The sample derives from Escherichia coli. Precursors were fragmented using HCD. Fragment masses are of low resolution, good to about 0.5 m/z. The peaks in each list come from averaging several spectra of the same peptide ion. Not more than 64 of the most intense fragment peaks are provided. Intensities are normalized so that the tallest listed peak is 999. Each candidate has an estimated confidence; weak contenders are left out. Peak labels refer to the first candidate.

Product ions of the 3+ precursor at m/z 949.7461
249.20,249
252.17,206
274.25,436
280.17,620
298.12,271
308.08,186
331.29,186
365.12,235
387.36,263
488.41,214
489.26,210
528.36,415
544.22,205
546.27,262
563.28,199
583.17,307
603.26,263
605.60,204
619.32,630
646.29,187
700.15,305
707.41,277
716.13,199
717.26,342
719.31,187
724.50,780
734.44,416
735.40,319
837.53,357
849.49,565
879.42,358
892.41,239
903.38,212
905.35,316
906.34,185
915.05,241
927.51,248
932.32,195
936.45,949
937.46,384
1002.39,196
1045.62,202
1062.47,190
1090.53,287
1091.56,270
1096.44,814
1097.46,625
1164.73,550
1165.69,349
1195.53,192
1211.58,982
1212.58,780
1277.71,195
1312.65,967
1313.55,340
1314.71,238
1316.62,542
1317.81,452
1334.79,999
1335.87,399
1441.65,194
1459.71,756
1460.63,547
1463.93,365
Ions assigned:
1211.58 y10
1312.65 y11
936.45 y8
1096.44 y9
1212.58 y10 isotope
1459.71 y12
619.32 y5
1097.46 y9 isotope
849.49 y7
1460.63 y12 isotope
274.25 y2
734.44 y6
937.46 y8 isotope
717.26 b7-H2O
1313.55 y11 isotope
387.36 y3
546.27 b10++
488.41 y4
903.38 b8-H2O
1002.39 b9-H2O
1441.65 y12-H2O
646.29 b6-H2O
Best hit: DDFDNGAWVAPTVFTDC[+57.0215]SDDMTIVR
Confidence: 0.99
Also possible: none
Modifications: carbamidomethylation on C17
Matched intensity: 46%
Residues the ladder does not order: D1-A10, P11-V13, V24-R25